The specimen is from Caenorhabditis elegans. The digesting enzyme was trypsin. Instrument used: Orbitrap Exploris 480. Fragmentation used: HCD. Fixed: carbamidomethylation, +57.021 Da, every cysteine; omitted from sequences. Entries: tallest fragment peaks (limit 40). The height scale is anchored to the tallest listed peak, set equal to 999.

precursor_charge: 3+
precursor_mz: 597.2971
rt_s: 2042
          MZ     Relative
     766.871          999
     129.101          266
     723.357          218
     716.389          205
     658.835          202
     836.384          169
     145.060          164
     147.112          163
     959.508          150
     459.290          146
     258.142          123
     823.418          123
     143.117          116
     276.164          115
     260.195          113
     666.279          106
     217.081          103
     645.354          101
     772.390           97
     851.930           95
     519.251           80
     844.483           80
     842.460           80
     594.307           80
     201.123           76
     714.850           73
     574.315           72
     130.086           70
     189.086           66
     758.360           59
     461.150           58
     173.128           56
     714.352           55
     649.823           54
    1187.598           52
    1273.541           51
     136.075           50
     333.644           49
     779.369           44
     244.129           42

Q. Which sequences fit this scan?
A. SGLSEEDLDKAADAQLK 99%

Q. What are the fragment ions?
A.
* 129.10 = y1-H2O
* 130.09 = y1-NH3
* 145.06 = b2
* 147.11 = y1
* 173.13 = int(LS-CO)
* 189.09 = int(SE-CO)
* 201.12 = int(LS)
* 217.08 = int(SE)
* 244.13 = int(DK)
* 258.14 = b3
* 260.20 = y2
* 459.29 = y4
* 461.15 = int(SEED)
* 574.32 = y5
* 594.31 = y11++
* 645.35 = y6
* 649.82 = y12-H2O++
* 658.84 = y12++
* 714.35 = y13-H2O++
* 714.85 = y13-H2O++ isotope
* 716.39 = y7
* 723.36 = y13++
* 758.36 = y14-NH3++
* 766.87 = y14++
* 823.42 = y15++
* 844.48 = y8
* 851.93 = y16++
* 959.51 = y9

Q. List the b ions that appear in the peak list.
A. b2 and b3.